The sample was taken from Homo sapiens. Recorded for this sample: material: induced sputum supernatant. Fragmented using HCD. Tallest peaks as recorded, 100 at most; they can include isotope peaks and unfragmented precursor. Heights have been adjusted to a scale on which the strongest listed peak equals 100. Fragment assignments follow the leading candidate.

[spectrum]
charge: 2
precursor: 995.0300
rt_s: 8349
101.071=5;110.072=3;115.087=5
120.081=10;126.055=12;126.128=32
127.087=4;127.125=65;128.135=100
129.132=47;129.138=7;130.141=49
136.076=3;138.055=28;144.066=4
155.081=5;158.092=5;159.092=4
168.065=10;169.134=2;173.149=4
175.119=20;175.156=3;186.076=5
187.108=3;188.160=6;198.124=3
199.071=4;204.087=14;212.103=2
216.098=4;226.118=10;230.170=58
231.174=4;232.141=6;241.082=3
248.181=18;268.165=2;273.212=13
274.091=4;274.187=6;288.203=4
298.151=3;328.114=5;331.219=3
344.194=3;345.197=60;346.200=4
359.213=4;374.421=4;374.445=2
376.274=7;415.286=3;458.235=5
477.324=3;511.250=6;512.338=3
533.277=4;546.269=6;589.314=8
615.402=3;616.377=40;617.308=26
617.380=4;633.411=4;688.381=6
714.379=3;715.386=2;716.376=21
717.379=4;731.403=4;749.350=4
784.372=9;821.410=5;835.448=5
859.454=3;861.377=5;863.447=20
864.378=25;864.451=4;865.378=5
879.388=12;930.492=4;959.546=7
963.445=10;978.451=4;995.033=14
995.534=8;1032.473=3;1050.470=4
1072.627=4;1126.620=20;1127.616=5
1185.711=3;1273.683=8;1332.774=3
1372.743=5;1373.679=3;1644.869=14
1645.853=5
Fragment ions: 175.12 [y1], 288.20 [y2], 616.38 [y5], 731.40 [y6], 859.45 [y8], 930.49 [y9], 1126.62 [y11], 1273.68 [y12], 1372.74 [y13], 1644.87 [y17], 344.19 [b3], 158.09 [y1-17], 714.38 [y6-17], 101.07 [Q immonium], 120.08 [F immonium], 617.38 [y5 M+1], 715.39 [y6-17 M+1], 1127.62 [y11 M+1]
Leading candidate: TKNGSGAVFPVAGADVQTLR via the M+1 peak, low, 45%; TKN(+0.98)GSGAVFPVAGADVQTLR, low, 45%
Protein match: Sulfhydryl oxidase 1 (QSOX1, O00391); Species: Homo sapiens; Neutral mass: 1988.045 Da (M+1 peak)